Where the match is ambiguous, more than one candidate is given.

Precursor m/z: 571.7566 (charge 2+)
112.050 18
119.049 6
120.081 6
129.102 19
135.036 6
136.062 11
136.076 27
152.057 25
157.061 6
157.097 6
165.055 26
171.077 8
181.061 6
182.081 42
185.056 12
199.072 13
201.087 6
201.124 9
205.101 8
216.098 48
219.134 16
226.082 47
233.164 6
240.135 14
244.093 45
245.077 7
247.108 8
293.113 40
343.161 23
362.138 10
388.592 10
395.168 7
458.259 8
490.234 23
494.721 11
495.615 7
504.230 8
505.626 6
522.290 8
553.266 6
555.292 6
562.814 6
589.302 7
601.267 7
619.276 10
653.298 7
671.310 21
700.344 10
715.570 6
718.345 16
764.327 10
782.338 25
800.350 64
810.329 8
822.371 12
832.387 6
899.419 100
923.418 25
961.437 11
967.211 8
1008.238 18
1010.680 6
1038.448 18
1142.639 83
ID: NEVEKTMEY
P(correct): 0.99
Lower-ranked matches: -
PTMs: none; Monoisotopic mass: 1141.4961 Da; Intensity explained: 49%; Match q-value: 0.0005; Source protein: Radial spoke head protein 3 homolog (RSPH3, Q86UC2); Taxon: Homo sapiens; Neutral mass: 1141.499 Da; Order not fixed by the main ion series: N1-E2, K5-M7
Explained peaks: 182.081 is y1; 671.310 is y5; 800.350 is y6; 899.419 is y7; 244.093 is b2; 343.161 is b3; 832.387 is b7; 961.437 is b8; 293.113 is y2-H2O; 653.298 is y5-H2O; 782.338 is y6-H2O; 226.082 is b2-H2O; 216.098 is a2; 362.138 is TME internal; 458.259 is VEKT internal; 490.234 is EKTM internal; 136.076 is Imm-Y

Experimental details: In terms of species, the sample is from Homo sapiens. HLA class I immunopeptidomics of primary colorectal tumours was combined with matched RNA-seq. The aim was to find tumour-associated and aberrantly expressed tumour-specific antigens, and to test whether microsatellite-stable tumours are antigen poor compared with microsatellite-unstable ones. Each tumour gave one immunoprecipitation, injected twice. Recorded for this sample: material: primary tumor tissue (rectum); clinical group: rectum adenocarcinoma; extract: HLA class I peptides (W6/32 immunoprecipitation). No protease was added before measurement. The mass spectrometer was Orbitrap Ascend.